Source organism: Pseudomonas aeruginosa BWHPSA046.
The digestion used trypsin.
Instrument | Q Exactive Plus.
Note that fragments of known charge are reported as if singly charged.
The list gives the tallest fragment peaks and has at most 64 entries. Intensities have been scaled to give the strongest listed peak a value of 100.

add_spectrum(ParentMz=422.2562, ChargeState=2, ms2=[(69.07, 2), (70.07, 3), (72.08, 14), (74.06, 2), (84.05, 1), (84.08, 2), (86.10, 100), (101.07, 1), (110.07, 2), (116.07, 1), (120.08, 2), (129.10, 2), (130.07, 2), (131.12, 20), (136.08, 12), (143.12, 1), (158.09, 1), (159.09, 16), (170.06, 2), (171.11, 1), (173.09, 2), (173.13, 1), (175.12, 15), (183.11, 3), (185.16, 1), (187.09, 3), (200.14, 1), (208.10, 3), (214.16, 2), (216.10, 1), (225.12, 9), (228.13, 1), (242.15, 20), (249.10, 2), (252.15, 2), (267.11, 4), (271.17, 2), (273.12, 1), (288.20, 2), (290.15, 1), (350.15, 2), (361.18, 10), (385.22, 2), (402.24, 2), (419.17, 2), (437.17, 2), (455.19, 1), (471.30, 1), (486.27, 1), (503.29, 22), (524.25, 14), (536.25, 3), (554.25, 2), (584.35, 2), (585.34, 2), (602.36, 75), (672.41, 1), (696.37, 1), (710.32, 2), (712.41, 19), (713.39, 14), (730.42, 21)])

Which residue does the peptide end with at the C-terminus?
It is arginine (R).

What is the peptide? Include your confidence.
IQVTNLR (prob. 0.99)

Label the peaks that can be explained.
imm(L/I) = 86.10, y5 = 602.36, y4 = 503.29, y6 = 730.42, b2 = 242.15, y6-H2O = 712.41, y1 = 175.12, imm(V) = 72.08, y6-NH3 = 713.39, b2-NH3 = 225.12, y3 = 402.24, y2 = 288.20, y5-NH3 = 585.34, y2-NH3 = 271.17, y3-NH3 = 385.22, y4(2+) = 252.15, imm(T) = 74.06, y5-H2O = 584.35, a2 = 214.16, y1-NH3 = 158.09, int(QV) = 228.13, int(QV-CO) = 200.14, imm(Q) = 101.07, imm(Q-NH3) = 84.05, int(TN) = 216.10, y4-NH3 = 486.27

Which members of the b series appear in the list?
b2.

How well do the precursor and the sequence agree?
By calculation the m/z is 422.2560, which means an error of +0.5 ppm.